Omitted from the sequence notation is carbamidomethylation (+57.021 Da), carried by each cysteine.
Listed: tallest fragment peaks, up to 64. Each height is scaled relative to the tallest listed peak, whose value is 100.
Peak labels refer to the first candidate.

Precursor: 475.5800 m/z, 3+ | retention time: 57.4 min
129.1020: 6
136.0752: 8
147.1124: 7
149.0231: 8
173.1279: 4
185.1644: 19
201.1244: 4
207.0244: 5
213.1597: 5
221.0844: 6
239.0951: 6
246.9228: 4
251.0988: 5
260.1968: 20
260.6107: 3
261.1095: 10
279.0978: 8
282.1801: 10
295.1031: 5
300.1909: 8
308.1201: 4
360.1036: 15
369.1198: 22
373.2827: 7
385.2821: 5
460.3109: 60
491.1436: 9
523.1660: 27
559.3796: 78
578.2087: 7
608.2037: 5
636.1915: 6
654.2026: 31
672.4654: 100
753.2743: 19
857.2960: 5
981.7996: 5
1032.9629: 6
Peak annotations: y1 (147.1124) | y2 (260.1968) | y3 (373.2827) | y4 (460.3109) | y5 (559.3796) | y6 (672.4654) | b2 (279.0978) | b4 (523.1660) | b5 (654.2026) | b6 (753.2743) | y1-H2O (129.1020) | b5-H2O (636.1915) | a2 (251.0988) | internal-SL-CO (173.1279) | internal-VL-CO (185.1644) | internal-SL (201.1244) | internal-VL (213.1597) | internal-LVS-H2O (282.1801) | internal-LVS (300.1909) | internal-DEN(deam) (360.1036) | internal-DEN(deam)M (491.1436) | imm(Y) (136.0752)
Interpretation: YDEN(deam)MVLVSLLK
Estimated confidence: 0.90
Modified residues: deamidation on N4
Elemental formula: C64H105N13O21S
Matched intensity: 81%
Cleavages seen: 9 of 11
Observed mass: 1423.718 Da

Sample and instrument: Sample from Homo sapiens. Peptides were generated by digestion with trypsin. Fragmentation: HCD.